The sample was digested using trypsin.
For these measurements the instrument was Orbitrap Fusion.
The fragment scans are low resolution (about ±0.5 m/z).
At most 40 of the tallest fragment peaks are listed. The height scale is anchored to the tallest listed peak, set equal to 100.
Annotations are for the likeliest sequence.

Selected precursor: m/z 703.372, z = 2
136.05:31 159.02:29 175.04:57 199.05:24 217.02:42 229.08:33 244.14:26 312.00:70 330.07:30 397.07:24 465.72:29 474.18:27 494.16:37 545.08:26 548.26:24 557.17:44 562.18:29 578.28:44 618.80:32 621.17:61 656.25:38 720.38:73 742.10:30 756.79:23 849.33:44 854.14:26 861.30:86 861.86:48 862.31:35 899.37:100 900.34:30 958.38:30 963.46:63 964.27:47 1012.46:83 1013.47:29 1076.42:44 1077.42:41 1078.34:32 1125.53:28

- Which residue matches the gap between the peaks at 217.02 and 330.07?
  gap=113.05; residue=leucine or isoleucine (L/I); residue mass=113.08

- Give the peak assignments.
  175.04 y1, 199.05 b2-H2O, 217.02 b2, 312.00 b3-H2O, 330.07 b3, 474.18 y4, 557.17 b5, 621.17 y5, 720.38 y6, 849.33 y7, 963.46 y8, 964.27 y8 iso1, 1076.42 y9

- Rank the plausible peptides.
  1. ESILNEVM(+15.99)SVIR: 0.99

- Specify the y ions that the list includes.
  y1, y4, y5, y6, y7, y8 and y9.